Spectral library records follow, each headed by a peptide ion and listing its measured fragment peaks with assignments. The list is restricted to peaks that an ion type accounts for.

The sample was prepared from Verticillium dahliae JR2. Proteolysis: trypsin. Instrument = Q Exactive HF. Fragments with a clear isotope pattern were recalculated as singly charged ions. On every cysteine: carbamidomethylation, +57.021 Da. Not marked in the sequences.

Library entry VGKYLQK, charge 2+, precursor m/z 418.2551
72.08 100 Imm-V
84.04 9 Imm-Q-NH3
84.08 44 Imm-K-NH3
86.10 29 Imm-L/I
101.07 3 Imm-Q
129.10 53 a2
130.09 29 y1-NH3
136.08 9 Imm-Y
147.11 38 y1
242.15 11 internal LQ
257.16 8 y2-H2O
258.14 18 y2-NH3
275.17 16 y2
388.25 18 y3
448.26 58 b4
561.34 13 b5
Confidence: 85%

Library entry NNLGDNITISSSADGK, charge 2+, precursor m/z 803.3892
129.10 7 y1-H2O
200.14 8 internal NL-CO
201.10 6 a2
204.13 19 y2
212.07 31 b2-NH3
228.13 5 internal NL
229.09 100 b2
319.16 13 y3
325.15 18 b3-NH3
342.18 33 b3
382.17 6 b4-NH3
390.20 8 y4
400.18 8 internal NLGD
477.23 17 y5
497.20 5 b5-NH3
564.26 21 y6
611.24 9 b6-NH3
633.28 6 y7-H2O
651.29 79 y7
724.33 11 b7-NH3
741.35 5 b7
764.38 29 y8
847.41 7 y9-H2O
865.43 83 y9
978.51 20 y10
1092.55 18 y11
1207.58 11 y12
1246.58 9 y13-H2O
1264.60 62 y13
1377.69 16 y14
Confidence: 99%

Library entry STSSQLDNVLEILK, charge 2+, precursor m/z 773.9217
129.10 26 y1-H2O
130.09 19 y1-NH3
147.11 37 y1
161.09 30 a2
171.08 38 b2-H2O
175.07 15 internal SS
189.09 39 b2
216.10 25 internal SQ
258.11 48 b3-H2O
260.20 46 y2
303.13 17 internal SSQ
345.14 20 b4-H2O
373.28 31 y3
502.32 42 y4
615.41 53 y5
828.52 28 y7
943.55 100 y8
1056.63 96 y9
1184.68 20 y10
1271.73 19 y11
1358.75 23 y12
Confidence: 99%